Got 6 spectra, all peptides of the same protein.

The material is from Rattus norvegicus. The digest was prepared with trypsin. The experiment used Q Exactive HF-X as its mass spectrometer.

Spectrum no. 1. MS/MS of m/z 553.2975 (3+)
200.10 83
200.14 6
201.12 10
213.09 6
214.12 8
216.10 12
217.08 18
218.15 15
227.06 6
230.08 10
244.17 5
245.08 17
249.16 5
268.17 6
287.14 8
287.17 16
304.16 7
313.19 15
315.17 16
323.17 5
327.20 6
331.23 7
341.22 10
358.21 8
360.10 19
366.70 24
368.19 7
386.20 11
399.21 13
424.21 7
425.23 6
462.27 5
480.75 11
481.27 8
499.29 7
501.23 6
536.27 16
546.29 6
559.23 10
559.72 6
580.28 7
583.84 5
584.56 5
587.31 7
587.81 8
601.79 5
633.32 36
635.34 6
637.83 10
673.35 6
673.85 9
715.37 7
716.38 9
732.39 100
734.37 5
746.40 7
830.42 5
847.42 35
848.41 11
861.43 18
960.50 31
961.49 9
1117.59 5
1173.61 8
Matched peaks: 399.21 y(3); 536.27 y(4); 635.34 y(5); 732.39 y(6); 366.70 y(6)++; 847.42 y(7); 424.21 y(7)++; 960.50 y(8); 480.75 y(8)++; 1173.61 y(11); 587.31 y(11)++; 637.83 y(12)++; 673.35 y(13)++; 200.10 b(2); 313.19 b(3); 673.85 b(14)++; 715.37 y(6)-NH3; 214.12 GGV internal; 216.10 TGG internal; 327.20 GGVI internal; 587.81 y(11)++ M+1
Top candidate: AQIATGGVIDPVHSHR
Conf.: very strong
Also possible: n/a

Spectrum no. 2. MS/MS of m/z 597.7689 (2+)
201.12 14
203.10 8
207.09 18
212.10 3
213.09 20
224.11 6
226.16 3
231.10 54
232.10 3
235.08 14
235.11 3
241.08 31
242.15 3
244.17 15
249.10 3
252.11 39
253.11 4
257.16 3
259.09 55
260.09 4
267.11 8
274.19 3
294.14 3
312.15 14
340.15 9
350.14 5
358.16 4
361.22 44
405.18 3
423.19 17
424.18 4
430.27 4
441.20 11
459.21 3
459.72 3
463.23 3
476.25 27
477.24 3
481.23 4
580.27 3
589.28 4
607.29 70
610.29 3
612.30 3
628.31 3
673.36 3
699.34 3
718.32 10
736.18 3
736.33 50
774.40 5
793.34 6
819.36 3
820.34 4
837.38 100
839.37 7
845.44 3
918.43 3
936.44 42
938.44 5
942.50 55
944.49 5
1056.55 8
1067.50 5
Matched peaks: 274.19 y(2); 361.22 y(3); 476.25 y(4); 607.29 y(5); 736.33 y(6); 837.38 y(7); 936.44 y(8); 259.09 b(2); 358.16 b(3); 459.21 b(4); 257.16 y(2)-NH3; 589.28 y(5)-H2O; 718.32 y(6)-H2O; 819.36 y(7)-H2O; 820.34 y(7)-NH3; 918.43 y(8)-H2O; 459.72 y(8)-H2O++; 241.08 b(2)-H2O; 340.15 b(3)-H2O; 441.20 b(4)-H2O; 231.10 a(2)
Top candidate: EEVTEMDSVR
Conf.: very strong
Also possible: n/a

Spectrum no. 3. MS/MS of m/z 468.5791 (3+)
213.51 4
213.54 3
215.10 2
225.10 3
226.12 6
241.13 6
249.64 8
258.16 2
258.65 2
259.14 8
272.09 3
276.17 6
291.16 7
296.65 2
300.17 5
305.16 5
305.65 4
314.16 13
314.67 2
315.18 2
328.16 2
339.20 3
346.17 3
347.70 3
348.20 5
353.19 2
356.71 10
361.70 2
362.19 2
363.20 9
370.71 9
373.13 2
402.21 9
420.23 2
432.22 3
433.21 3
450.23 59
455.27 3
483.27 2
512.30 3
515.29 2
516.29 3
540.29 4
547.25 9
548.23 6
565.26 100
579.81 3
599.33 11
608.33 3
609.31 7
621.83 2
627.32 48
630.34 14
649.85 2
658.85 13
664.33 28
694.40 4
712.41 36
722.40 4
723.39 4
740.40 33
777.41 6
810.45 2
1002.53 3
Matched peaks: 276.17 y(2); 363.20 y(3); 450.23 y(4); 565.26 y(5); 664.33 y(6); 777.41 y(7); 1002.53 y(9); 579.81 y(10)++; 630.34 y(11)++; 658.85 y(12)++; 402.21 b(4); 627.32 b(6); 314.16 b(6)++; 740.40 b(7); 370.71 b(7)++; 258.16 y(2)-H2O; 259.14 y(2)-NH3; 346.17 y(3)-NH3; 432.22 y(4)-H2O; 433.21 y(4)-NH3; 547.25 y(5)-H2O; 548.23 y(5)-NH3; 621.83 y(11)-NH3++; 649.85 y(12)-H2O++; 241.13 b(5)-H2O++; 609.31 b(6)-H2O; 305.16 b(6)-H2O++; 305.65 b(6)-NH3++; 722.40 b(7)-H2O; 723.39 b(7)-NH3; 361.70 b(7)-H2O++; 362.19 b(7)-NH3++; 599.33 a(6); 712.41 a(7); 226.12 PQ internal; 315.18 GTR internal; 339.20 PQL internal; 483.27 TRPQ internal
Top candidate: SGTRPQLVDSSTR
Conf.: very strong
Also possible: n/a

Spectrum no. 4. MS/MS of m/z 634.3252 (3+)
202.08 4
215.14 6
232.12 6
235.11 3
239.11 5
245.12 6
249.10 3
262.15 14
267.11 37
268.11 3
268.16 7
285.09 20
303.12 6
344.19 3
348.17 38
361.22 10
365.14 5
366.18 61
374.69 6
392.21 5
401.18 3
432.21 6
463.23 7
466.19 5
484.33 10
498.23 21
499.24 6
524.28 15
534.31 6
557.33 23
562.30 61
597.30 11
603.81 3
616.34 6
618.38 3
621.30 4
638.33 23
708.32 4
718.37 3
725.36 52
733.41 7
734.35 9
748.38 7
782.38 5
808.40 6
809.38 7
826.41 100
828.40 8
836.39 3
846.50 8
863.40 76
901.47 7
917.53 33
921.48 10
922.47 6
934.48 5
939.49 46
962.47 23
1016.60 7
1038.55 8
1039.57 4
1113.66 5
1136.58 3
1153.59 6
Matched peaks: 262.15 y(2); 361.22 y(3); 524.28 y(4); 638.33 y(5); 725.36 y(6); 826.41 y(7); 939.49 y(8); 1038.55 y(9); 1153.59 y(10); 267.11 b(2); 366.18 b(3); 463.23 b(4); 232.12 b(4)++; 562.30 b(5); 748.38 b(6); 374.69 b(6)++; 863.40 b(7); 432.21 b(7)++; 962.47 b(8); 245.12 y(2)-NH3; 344.19 y(3)-NH3; 621.30 y(5)-NH3; 708.32 y(6)-NH3; 808.40 y(7)-H2O; 809.38 y(7)-NH3; 921.48 y(8)-H2O; 922.47 y(8)-NH3; 1136.58 y(10)-NH3; 249.10 b(2)-H2O; 348.17 b(3)-H2O; 239.11 a(2); 934.48 a(8); 215.14 LT internal; 401.18 VWD internal
Top candidate: HEVPVWDVLTSNYVSR
Conf.: very strong
Also possible: n/a

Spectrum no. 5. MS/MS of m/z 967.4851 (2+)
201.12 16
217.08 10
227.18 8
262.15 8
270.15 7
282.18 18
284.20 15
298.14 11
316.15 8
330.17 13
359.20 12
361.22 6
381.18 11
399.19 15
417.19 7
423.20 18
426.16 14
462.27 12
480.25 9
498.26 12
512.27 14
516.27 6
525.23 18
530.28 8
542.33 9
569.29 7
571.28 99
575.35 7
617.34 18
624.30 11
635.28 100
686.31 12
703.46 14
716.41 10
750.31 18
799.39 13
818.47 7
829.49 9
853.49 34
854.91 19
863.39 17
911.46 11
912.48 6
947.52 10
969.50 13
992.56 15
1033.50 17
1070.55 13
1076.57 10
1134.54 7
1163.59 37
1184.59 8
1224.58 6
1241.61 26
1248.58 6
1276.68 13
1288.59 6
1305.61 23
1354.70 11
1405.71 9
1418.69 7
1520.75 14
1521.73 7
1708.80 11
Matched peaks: 423.20 y(3); 635.28 y(5); 750.31 y(6); 863.39 y(7); 1033.50 y(9); 1134.54 y(10); 1248.58 y(11); 1305.61 y(12); 1418.69 y(13); 201.12 b(2); 516.27 b(5); 359.20 y(3)-CH4SO; 571.28 y(5)-CH4SO; 686.31 y(6)-CH4SO; 799.39 y(7)-CH4SO; 912.48 y(8)-CH4SO; 969.50 y(9)-CH4SO; 1070.55 y(10)-CH4SO; 1184.59 y(11)-CH4SO; 1241.61 y(12)-CH4SO; 1288.59 y(12)-NH3; 1354.70 y(13)-CH4SO; 282.18 b(3)-H2O; 498.26 b(5)-H2O; 298.14 VSE-H2O internal; 316.15 VSE internal
Top candidate: VTVSELGNTGILDPDTM[Oxidation]R
Conf.: very strong
Also possible: n/a

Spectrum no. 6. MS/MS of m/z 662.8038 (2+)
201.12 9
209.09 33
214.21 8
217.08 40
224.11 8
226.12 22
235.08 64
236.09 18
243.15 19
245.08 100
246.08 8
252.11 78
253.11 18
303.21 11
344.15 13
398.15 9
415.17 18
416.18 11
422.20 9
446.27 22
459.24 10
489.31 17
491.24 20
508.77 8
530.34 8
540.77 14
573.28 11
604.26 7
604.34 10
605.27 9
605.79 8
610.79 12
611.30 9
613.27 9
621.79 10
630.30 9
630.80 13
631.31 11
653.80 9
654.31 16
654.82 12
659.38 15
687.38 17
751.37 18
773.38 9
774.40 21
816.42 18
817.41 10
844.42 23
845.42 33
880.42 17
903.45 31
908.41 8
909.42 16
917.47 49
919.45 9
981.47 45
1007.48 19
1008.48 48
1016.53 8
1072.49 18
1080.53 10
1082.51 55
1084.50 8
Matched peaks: 303.21 y(2); 489.31 y(4); 604.34 y(5); 751.37 y(6); 880.42 y(7); 981.47 y(8); 491.24 y(8)++; 1080.53 y(9); 540.77 y(9)++; 245.08 b(2); 344.15 b(3); 687.38 y(6)-CH4SO; 816.42 y(7)-CH4SO; 917.47 y(8)-CH4SO; 459.24 y(8)-CH4SO++; 1016.53 y(9)-CH4SO; 508.77 y(9)-CH4SO++; 217.08 a(2); 653.80 precursor-H2O++
Top candidate: DEVTEM[Oxidation]DSVKR
Conf.: very strong
Also possible: n/a

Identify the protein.
Epiplakin 1 (Eppk1, A0A8I6AHY5).